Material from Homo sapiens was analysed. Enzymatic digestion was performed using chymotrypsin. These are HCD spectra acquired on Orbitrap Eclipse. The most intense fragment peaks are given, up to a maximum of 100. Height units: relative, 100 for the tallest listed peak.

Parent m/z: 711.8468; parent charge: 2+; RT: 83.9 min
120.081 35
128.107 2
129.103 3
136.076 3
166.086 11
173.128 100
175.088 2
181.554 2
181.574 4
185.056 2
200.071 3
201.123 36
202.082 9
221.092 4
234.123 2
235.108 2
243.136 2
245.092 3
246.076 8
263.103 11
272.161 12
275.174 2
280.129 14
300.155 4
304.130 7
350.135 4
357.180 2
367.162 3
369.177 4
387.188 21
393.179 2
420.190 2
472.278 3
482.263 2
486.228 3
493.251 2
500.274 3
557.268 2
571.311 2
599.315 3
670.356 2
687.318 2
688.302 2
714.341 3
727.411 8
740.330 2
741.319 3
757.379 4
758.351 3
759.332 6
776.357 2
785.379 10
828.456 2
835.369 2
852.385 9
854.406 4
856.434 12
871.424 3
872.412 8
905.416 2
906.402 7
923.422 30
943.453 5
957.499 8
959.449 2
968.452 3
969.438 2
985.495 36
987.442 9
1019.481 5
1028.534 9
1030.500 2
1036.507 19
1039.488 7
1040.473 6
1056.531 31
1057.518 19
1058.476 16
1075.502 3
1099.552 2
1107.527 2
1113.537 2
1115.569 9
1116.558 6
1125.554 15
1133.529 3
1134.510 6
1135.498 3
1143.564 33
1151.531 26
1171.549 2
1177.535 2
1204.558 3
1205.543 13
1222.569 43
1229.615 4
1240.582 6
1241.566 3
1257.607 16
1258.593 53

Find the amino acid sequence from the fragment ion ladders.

The precursor's neutral mass is 1421.679 Da, given m/z 711.8468 and charge 2+.

y ions read from the C-terminal end; the starting point is water plus a proton (19.018):
y1 166.086: +147.068 = F
y2 280.129: +114.043 = N
y3 367.162: +87.033 = S
y(n) 852.385: +485.223 = a gap, left open
y(n) 923.422: +71.037 = A
y(n) 1036.507: +113.085 = L/I
y(n) 1151.531: +115.024 = D
y(n) 1222.569: +71.038 = A
MH+ minus the last y ion: 200.12 = possibly L/I + S, or T + V

b series, N-terminal residue first, counted from a proton (1.007):
b2 201.123: +200.116 = possibly L/I + S, or T + V
b3 272.161: +71.038 = A
b4 387.188: +115.027 = D
b5 500.274: +113.086 = L/I
b6 571.311: +71.037 = A
b7 727.411: +156.100 = R
b9 985.495: +258.084 = maybe E + E
b10 1056.531: +71.036 = A
b11 1143.564: +87.033 = S
b12 1257.607: +114.043 = N
Difference between MH+ less water and the last b ion: 147.07 = F

What the steps support is [gap 200.116]ADLAR[gap 258.084]ASNF; they leave the rest open. Mass does not tell L from I, so L stands for either.

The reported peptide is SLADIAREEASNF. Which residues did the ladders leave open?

200.116 Da is SL, whose residues add up to 200.116.
258.084 Da is EE, whose residues add up to 258.085.
The peptide's calculated mass is 1421.679 Da.

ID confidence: near certain, 99%
Assigned peaks:
  166.086 y1
  280.129 y2
  367.162 y3
  852.385 y7
  923.422 y8
  1036.507 y9
  1151.531 y10
  1222.569 y11
  201.123 b2
  272.161 b3
  387.188 b4
  500.274 b5
  571.311 b6
  727.411 b7
  985.495 b9
  493.251 b9^2
  1056.531 b10
  1143.564 b11
  1257.607 b12
  263.103 y2-17
  350.135 y3-17
  420.190 y4-18
  905.416 y8-18
  906.402 y8-17
  1019.481 y9-17
  1133.529 y10-18
  1134.510 y10-17
  1204.558 y11-18
  1205.543 y11-17
  369.177 b4-18
  482.263 b5-18
  1125.554 b11-18
  1240.582 b12-17
  173.128 a2
  472.278 a5
  957.499 a9
  1028.534 a10
  1115.569 a11
  1229.615 a12
  202.082 SN internal
  300.155 LAD internal
  486.228 AREE internal
  120.081 Imm-F